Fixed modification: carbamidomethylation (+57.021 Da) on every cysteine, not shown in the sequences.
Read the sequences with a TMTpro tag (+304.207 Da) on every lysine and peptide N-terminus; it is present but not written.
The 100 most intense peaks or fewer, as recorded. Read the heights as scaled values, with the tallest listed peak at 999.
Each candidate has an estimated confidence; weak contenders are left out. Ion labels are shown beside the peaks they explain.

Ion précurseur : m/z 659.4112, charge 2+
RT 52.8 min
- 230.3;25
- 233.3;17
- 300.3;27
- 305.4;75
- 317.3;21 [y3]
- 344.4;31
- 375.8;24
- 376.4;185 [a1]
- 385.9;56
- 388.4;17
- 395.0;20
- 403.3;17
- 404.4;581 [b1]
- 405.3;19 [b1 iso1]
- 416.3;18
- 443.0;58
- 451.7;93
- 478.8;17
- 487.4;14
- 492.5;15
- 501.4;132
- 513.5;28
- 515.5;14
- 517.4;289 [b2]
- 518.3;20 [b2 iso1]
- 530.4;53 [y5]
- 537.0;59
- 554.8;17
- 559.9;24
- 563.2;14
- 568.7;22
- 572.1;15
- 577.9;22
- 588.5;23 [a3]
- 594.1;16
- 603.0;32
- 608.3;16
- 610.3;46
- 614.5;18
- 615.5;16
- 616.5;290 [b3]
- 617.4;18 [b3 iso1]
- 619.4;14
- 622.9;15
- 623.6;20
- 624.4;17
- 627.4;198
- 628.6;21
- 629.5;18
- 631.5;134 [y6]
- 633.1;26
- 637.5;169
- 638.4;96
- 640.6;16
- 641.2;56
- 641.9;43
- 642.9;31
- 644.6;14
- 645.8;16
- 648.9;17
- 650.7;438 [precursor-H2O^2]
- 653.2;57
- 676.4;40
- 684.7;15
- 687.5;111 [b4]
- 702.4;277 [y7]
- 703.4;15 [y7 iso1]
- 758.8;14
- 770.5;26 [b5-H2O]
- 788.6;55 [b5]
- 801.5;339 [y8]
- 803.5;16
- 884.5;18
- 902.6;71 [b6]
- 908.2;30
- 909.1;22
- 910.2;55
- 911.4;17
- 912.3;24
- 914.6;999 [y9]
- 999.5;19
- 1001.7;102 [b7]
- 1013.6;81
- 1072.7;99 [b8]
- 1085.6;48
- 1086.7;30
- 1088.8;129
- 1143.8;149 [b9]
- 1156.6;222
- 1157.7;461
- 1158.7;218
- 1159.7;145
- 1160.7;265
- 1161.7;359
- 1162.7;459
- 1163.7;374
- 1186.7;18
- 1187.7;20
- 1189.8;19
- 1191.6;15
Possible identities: {"VLVATNVAAR": "99%"}
Modified residues: only the fixed ones; Calculated monoisotopic mass: 1316.8101 Da; Backbone bonds with an ion: 9 of 9; Order not shown by the fragments: none

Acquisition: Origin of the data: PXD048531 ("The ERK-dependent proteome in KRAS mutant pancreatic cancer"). The sample was sourced from Homo sapiens. Sample conditions: material: cultured cells; health: pancreatic ductal adenocarcinoma (KRAS mutant); extract: total peptides (global proteome); multiplexed conditions: SCH772984 1 uM vs vehicle (DMSO), 1 h and 24 h; fraction: 16. Proteolysis: trypsin. Acquired on Orbitrap Fusion Lumos with CID. Fragment tolerance: 0.5 m/z.